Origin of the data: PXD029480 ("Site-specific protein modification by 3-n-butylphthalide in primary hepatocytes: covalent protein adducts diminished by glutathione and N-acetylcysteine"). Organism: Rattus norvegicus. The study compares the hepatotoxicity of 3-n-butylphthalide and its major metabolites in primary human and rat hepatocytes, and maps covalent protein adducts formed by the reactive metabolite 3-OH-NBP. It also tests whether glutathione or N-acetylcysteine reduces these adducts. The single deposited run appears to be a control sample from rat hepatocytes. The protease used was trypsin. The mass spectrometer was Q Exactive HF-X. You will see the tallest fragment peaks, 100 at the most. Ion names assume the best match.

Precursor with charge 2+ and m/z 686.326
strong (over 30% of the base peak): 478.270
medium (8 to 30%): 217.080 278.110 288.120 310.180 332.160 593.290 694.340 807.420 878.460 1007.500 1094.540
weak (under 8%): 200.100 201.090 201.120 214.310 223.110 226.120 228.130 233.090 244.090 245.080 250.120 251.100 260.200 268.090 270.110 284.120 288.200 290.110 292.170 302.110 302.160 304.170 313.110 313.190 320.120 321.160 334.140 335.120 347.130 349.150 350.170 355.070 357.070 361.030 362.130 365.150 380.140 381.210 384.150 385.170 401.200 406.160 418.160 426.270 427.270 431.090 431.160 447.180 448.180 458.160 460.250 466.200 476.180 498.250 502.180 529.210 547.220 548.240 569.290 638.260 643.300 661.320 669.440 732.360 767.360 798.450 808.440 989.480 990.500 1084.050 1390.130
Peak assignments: y4 = 478.270, y8 = 878.460, y6 = 694.340, y7 = 807.420, y2 = 310.180, y9 = 1007.500, y10 = 1094.540, int. SEA = 288.120, int. SE = 217.080, int. PAY = 332.160, y5 = 593.290, b3 = 278.110, int. YS-H2O = 233.090, b4 = 365.150, b4-H2O = 347.130, int. YS = 251.100, y3 = 381.210, b5-H2O = 476.180, int. TDPA = 385.170, int. SEA-H2O = 270.110, b6-H2O = 547.220, int. SEAL = 401.200, a3 = 250.120, y9-H2O = 989.480
Leading candidate: GGYSEALTDPAYK, 99%
Mods: none
Monoisotopic mass: 1370.6354 Da
Taxon: Rattus norvegicus
Observed mass: 1370.637 Da
Specificity: one end was not made by the enzyme
Residues the ladder does not order: G1-Y3, Y12-K13